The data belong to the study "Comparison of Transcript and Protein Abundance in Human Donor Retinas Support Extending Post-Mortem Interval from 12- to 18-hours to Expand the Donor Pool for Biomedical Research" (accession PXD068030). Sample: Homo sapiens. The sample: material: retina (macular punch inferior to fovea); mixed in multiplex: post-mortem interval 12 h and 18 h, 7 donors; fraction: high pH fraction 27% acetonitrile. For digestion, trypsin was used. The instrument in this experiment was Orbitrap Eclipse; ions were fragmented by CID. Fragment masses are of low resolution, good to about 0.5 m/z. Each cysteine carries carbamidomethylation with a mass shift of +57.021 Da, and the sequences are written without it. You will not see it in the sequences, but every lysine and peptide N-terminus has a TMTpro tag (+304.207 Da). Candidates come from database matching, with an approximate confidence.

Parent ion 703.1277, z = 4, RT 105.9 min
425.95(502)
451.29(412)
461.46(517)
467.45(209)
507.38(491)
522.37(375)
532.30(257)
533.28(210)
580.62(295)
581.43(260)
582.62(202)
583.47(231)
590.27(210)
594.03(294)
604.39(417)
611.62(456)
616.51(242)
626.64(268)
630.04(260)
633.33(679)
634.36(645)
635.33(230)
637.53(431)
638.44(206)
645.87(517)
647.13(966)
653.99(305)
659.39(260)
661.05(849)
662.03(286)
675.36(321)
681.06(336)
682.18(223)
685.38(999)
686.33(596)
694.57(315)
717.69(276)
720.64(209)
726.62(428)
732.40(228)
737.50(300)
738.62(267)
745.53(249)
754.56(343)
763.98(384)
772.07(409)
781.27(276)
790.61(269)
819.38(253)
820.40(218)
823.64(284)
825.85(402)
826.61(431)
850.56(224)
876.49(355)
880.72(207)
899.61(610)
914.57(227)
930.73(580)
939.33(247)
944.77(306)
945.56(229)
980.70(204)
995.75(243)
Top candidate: FLTALAQDGVIN[+0.9840]EEALSVTELDR, probability 0.50 or FLTALAQDGVINEEALSVTELDR at M+1, probability 0.20 or FLTALAQ[+0.9840]DGVINEEALSVTELDR, probability 0.05 or other, probability 0.25
Neutral mass: 2808.482 Da
Peak annotations (first sequence): y(4) = 532.30; y(5) = 633.33; y(6) = 732.40; y(7) = 819.38; y(13)^2 = 745.53; y(15)^2 = 823.64; y(18)^2 = 980.70; b(4) = 737.50; b(5) = 850.56; b(11)^2 = 717.69; y(8)-18 = 914.57